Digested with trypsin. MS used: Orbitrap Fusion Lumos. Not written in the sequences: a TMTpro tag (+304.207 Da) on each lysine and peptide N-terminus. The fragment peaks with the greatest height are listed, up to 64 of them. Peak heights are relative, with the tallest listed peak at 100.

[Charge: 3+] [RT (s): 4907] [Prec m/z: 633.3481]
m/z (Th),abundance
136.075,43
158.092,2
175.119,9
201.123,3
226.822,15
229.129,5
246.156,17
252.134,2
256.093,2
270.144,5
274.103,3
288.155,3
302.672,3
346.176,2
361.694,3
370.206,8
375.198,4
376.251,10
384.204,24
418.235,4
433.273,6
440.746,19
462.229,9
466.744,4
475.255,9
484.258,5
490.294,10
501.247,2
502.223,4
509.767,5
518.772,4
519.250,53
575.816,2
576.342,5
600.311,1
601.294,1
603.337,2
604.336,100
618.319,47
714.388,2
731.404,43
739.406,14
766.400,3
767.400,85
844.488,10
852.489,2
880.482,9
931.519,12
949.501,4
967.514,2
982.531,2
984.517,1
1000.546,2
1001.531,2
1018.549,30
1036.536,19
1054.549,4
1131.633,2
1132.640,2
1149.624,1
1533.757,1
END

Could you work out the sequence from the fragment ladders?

The precursor, m/z 633.3481 with charge state 3+, has neutral mass 1897.022 Da.

Stepping through the y ions from the C-terminus, beginning from water plus a proton (19.018):
y1 175.119: +156.101 = R
y2 246.156: +71.037 = A
y3 375.198: +129.042 = E
y4 462.229: +87.031 = S
y5 519.250: +57.021 = G
y6 618.319: +99.069 = V
y7 731.404: +113.085 = L/I
y8 844.488: +113.084 = L/I
y9 931.519: +87.031 = S
y10 1018.549: +87.030 = S
y11 1131.633: +113.084 = L/I
Final y -> MH+: 766.40 = a gap that this step does not resolve

Starting from a proton (1.007), the b series reads from the N-terminus:
b1 376.251: +375.244 = A with the terminal +304.21
b2 433.273: +57.022 = G
b3 490.294: +57.021 = G
b4 604.336: +114.042 = N
b5 767.400: +163.064 = Y
b6 880.482: +113.082 = L/I
b7 967.514: +87.032 = S
b8 1054.549: +87.035 = S

The spectrum matches AGGNYLSSLLVGSEAR, whose calculated mass is 1897.023 Da. Caveat: nothing in these steps tells L from I.

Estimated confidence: very strong
Explained peaks: 175.12 -> y1; 246.16 -> y2; 375.20 -> y3; 462.23 -> y4; 519.25 -> y5; 618.32 -> y6; 731.40 -> y7; 844.49 -> y8; 931.52 -> y9; 1018.55 -> y10; 1131.63 -> y11; 376.25 -> b1; 433.27 -> b2; 490.29 -> b3; 604.34 -> b4; 767.40 -> b5; 880.48 -> b6; 967.51 -> b7; 1054.55 -> b8; 158.09 -> y1-NH3; 229.13 -> y2-NH3; 502.22 -> y5-NH3; 600.31 -> y6-H2O; 601.29 -> y6-NH3; 1000.55 -> y10-H2O; 1001.53 -> y10-NH3; 949.50 -> b7-H2O; 1036.54 -> b8-H2O; 1149.62 -> b9-H2O; 576.34 -> a4; 739.41 -> a5; 852.49 -> a6; 201.12 -> internal-LS; 256.09 -> internal-GSE-H2O; 270.14 -> internal-LSS-H2O; 274.10 -> internal-GSE; 288.16 -> internal-LSS; 136.08 -> immonium Y; 1132.64 -> y11 iso1